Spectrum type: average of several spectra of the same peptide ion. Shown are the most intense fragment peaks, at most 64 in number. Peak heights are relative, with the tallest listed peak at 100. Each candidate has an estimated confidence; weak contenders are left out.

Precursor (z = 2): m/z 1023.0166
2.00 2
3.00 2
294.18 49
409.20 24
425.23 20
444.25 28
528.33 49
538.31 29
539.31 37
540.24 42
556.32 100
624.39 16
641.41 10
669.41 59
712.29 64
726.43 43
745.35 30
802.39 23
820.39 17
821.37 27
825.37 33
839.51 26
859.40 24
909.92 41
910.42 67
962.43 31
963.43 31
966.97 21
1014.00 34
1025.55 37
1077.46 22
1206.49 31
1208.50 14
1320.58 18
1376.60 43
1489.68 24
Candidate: ILTDILGLEDHLGDMDFK
Probability correct: 0.99
Mods: none
Theoretical neutral mass: 2044.0187 Da
Matched intensity: 79%
Cleavages seen: 13 of 17
Annotation: y2+ 294.18, y3+ 409.20, y4+ 540.24, y6+ 712.29, y7+ 825.37, y8+ 962.43, y9+ 1077.46, y10+ 1206.49, y12+ 1376.60, y13+ 1489.68, y13++ 745.35, y15++ 859.40, y16++ 909.92, b5+ 556.32, b6+ 669.41, b7+ 726.43, b8+ 839.51, b4-H2O+ 425.23, b5-H2O+ 538.31, a5+ 528.33, a6+ 641.41, p-H2O++ 1014.00, y16++ isotope 910.42, y8+ isotope 963.43

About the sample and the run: Sample origin: Zea mays. Spectra were acquired by CID fragmentation.